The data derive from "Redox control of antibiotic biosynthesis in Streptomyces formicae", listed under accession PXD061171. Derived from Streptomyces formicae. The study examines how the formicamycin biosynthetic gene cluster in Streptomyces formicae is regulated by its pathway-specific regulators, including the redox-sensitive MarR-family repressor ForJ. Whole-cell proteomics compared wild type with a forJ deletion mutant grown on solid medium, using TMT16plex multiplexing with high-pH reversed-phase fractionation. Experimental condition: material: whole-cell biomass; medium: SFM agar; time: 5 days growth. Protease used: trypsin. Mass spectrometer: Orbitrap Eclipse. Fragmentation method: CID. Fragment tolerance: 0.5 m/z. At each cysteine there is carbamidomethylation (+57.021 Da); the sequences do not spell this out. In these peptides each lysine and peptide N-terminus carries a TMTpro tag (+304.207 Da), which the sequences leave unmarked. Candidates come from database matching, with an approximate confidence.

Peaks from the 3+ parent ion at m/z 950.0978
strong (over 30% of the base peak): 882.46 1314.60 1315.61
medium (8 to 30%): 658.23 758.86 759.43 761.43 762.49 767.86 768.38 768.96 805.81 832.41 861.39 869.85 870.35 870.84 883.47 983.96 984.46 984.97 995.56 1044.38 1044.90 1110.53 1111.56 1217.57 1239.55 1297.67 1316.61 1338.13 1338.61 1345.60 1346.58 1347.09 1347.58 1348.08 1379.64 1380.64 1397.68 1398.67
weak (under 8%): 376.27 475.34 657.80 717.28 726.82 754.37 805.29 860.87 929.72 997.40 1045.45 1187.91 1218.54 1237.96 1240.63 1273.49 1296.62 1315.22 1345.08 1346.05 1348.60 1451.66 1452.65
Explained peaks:
  882.46 y7
  997.40 y8 +D
  1217.57 y10 +GY
  1314.60 y11 +P
  658.23 y11++
  1451.66 y12 +H
  805.81 y14++ +GT
  870.35 y15++ +E
  1044.90 y18++ +AYD
  376.27 b1 +A
  475.34 b2 +V
  761.43 b5 +GND
  832.41 b6 +A
  995.56 b7 +Y
  1110.53 b8 +D
  1239.55 b9 +E
  1296.62 b10 +G
  1397.68 b11 +T
  983.96 b16++
  717.28 y12-H2O++
  860.87 y15-H2O++
  1379.64 b11-H2O
  758.86 b12-H2O++
  767.86 b12++ or y13-H2O++
  762.49 b5 isotope
  883.47 y7 isotope
  1111.56 b8 isotope
  1218.54 y10 isotope
  1240.63 b9 isotope
  1380.64 b11-H2O isotope
  1398.67 b11 isotope
Putative peptide: AVGNDAYDEGTHPGYDWGTYAER
Estimated confidence: confident
Calculated monoisotopic mass: 2847.2697 Da
Bonds covered: 13 of 22
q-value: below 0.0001
Neutral mass: 2847.272 Da